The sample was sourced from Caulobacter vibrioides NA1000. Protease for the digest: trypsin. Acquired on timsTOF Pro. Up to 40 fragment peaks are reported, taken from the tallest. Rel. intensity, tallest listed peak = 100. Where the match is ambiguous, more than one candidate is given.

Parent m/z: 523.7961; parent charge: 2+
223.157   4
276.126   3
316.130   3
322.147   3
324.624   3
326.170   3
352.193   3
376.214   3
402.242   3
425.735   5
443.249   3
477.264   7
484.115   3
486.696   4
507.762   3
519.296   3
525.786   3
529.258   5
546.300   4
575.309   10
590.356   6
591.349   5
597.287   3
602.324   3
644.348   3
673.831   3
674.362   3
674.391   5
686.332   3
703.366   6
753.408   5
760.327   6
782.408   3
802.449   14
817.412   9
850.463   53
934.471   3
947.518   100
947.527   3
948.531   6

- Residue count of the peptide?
  10 residues in total.

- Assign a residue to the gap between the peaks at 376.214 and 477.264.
  The residue mass of threonine (T) is 101.048, which matches the gap of 101.050.

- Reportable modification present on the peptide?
  No modifications to list.

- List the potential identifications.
  VPPYITAGTK
Conf.: very strong
Close rivals: none

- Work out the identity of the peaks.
  376.214 is y4, 477.264 is y5, 590.356 is y6, 753.408 is y7, 850.463 is y8, 425.735 is y8^2, 947.518 is y9

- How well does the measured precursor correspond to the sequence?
  Error in ppm: -3.0 (calculated m/z 523.7977).

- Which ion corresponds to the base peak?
  Ion y9 is the peak at m/z 947.518: the last 9 residues (PPYITAGTK), charge 1+.